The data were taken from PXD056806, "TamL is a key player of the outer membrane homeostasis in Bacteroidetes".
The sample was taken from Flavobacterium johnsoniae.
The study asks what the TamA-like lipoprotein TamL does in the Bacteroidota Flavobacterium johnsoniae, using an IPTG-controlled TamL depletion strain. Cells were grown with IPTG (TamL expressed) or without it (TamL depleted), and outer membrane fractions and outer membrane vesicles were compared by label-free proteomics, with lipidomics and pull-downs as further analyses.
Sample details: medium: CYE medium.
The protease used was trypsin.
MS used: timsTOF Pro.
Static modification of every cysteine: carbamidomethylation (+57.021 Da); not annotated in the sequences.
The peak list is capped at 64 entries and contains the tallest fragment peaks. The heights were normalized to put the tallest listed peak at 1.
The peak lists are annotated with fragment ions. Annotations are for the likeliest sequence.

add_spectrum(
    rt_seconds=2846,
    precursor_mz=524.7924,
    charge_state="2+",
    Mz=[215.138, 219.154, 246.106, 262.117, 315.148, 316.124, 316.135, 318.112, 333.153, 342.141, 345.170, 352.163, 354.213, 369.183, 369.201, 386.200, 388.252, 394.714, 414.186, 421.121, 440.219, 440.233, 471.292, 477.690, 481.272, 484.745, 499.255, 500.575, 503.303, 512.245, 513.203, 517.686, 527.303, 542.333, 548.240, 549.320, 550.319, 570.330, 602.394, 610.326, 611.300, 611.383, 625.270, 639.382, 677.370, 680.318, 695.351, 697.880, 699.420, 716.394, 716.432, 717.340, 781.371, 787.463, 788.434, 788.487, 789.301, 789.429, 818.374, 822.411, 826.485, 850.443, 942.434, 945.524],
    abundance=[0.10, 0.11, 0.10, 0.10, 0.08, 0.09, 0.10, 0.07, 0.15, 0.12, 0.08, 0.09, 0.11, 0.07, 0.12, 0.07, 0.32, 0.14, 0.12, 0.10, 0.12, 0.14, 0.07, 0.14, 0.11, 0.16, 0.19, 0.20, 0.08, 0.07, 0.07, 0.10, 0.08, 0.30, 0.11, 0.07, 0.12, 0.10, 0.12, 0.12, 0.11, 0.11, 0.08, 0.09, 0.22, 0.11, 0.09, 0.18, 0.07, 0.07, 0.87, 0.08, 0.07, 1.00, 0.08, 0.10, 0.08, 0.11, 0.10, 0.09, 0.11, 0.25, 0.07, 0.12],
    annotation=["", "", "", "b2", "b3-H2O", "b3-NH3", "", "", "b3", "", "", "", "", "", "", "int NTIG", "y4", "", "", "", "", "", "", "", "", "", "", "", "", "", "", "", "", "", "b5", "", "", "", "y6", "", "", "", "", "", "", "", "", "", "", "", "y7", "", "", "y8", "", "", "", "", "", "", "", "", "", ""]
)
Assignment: NFANTIGIAK
Confidence: 0.99
Modified residues: none
Formula: C47H77N13O14
Calculated monoisotopic mass: 1047.5713 Da
Precursor mass error: -1.0 ppm
Matched intensity: 32%
Bonds covered: 5 of 9
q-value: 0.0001